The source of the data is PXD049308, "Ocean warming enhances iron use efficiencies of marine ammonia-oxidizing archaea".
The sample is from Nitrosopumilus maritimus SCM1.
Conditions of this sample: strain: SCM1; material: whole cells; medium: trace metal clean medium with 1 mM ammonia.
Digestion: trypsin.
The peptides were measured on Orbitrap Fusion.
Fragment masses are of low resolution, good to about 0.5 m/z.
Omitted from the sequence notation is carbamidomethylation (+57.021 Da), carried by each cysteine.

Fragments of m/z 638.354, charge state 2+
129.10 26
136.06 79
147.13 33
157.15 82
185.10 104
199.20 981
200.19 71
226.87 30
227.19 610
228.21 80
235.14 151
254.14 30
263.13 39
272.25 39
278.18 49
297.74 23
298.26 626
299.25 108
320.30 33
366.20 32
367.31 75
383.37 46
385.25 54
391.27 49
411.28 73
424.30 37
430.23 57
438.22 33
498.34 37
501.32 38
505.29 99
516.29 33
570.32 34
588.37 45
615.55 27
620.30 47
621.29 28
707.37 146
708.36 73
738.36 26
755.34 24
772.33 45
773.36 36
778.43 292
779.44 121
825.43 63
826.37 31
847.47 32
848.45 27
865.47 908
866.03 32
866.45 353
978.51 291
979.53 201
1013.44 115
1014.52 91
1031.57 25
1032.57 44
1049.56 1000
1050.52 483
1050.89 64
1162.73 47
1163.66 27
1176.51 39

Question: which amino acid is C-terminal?
The residue is lysine (K).

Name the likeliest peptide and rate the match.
{"LIALSASDNLMK": "confident"}

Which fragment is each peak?
129.10 → y1-18
147.13 → y1
199.20 → a2
227.19 → b2
278.18 → y2
298.26 → b3
383.37 → a4
391.27 → y3
411.28 → b4
498.34 → b5
505.29 → y4
620.30 → y5
707.37 → y6
708.36 → y6 isotope
778.43 → y7
779.44 → y7 isotope
847.47 → y8-18
865.47 → y8
978.51 → y9
979.53 → y9 isotope
1031.57 → y10-18
1032.57 → y10-17
1049.56 → y10
1050.52 → y10 isotope
1162.73 → y11
1163.66 → y11 isotope

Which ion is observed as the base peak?
Ion: y10. m/z: 1049.56. Corresponds to the last 10 residues (ALSASDNLMK), charge 1+.

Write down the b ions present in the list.
b2, b3, b4 and b5.

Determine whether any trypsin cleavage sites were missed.
Missed cleavages: none.

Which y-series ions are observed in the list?
y1, y2, y3, y4, y5, y6, y7, y8, y9, y10 and y11.